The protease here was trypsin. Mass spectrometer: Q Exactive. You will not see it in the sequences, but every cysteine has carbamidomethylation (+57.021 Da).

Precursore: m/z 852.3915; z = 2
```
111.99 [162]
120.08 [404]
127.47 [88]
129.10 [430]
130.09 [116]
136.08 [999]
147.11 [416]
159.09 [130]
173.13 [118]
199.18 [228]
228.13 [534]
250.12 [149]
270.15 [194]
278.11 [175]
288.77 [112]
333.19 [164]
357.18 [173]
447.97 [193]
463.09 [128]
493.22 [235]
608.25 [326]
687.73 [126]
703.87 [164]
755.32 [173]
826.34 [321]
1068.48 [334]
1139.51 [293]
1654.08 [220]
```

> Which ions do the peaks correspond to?
y1 147.11, y2 333.19, y3 493.22, y4 608.25, y5 755.32, y8 1068.48, y9 1139.51, y1-H2O 129.10, y1-NH3 130.09, b3-H2O 270.15, internal LN 228.13, internal NY-CO 250.12, internal NY 278.11, F immonium 120.08, Y immonium 136.08, W immonium 159.09

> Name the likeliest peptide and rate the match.
SSLNYAIEAFDCWK [very strong, 99%]

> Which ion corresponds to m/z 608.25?
Peak m/z 608.25 -> y4: the last 4 residues (DCWK), charge 1+.